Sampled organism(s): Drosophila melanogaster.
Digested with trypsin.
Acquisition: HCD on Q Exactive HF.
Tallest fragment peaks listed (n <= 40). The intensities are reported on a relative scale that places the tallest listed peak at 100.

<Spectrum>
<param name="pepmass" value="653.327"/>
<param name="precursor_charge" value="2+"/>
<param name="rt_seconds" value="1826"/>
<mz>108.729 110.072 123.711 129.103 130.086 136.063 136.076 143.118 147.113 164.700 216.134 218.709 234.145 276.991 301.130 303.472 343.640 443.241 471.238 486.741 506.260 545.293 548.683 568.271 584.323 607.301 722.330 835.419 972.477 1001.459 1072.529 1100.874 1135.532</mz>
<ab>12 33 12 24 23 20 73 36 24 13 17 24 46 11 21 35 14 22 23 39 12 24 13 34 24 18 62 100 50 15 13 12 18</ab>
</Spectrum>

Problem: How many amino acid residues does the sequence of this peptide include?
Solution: The peptide has 12 residues.

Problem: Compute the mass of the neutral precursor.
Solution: From (m/z − 1.00728) × 2 we get 1304.639 Da.

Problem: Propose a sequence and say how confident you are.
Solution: GIYHLDTNSASK (0.99)

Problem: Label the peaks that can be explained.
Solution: 110.072 -> Imm-H; 129.103 -> y1-H2O; 130.086 -> y1-NH3; 136.076 -> Imm-Y; 143.118 -> a2; 147.113 -> y1; 216.134 -> y2-H2O; 234.145 -> y2; 301.130 -> internal-YH; 443.241 -> a4; 471.238 -> b4; 486.741 -> y9++; 506.260 -> y5; 568.271 -> y10++; 584.323 -> b5; 607.301 -> y6; 722.330 -> y7; 835.419 -> y8; 972.477 -> y9; 1001.459 -> b9; 1135.532 -> y10

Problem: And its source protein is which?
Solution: Protein purity of essence (poe, Q9VLT5), residues 2273 to 2284.